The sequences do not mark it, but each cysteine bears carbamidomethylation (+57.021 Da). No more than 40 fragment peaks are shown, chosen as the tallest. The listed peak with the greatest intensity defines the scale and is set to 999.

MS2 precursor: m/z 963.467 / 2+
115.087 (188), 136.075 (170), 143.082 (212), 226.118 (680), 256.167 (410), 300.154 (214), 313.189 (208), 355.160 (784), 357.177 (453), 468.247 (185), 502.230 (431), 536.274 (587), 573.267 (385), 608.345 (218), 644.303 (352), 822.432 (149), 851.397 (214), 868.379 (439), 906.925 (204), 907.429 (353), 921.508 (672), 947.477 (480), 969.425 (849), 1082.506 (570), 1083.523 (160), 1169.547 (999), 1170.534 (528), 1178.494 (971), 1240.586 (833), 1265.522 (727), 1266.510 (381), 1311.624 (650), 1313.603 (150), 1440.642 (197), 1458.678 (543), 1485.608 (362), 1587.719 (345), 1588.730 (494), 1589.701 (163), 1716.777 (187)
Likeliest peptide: IPQEFAASLTGGSFEESR
Confidence: 0.99
Calculated monoisotopic mass: 1924.9167 Da; Intensity explained: 49%; Bond coverage: 9 of 17; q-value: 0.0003; Measured neutral mass: 1924.919 Da; Order not shown by the fragments: P2-Q3, G11-R18
Matched peaks:
ion	m/z
internal-PQE	355.160
b4+	468.247
y4-H2O+	502.230
internal-PQEFA	573.267
internal-PQEFAA	644.303
y8+	868.379
y17++	906.925
y17++ M+1	907.429
y9+	969.425
y10+	1082.506
y11+	1169.547
y12+	1240.586
y13+	1311.624
y14+	1458.678
y15+	1587.719
y15+ M+1	1588.730

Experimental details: Protease: trypsin. Mass spectrometer used: Q Exactive.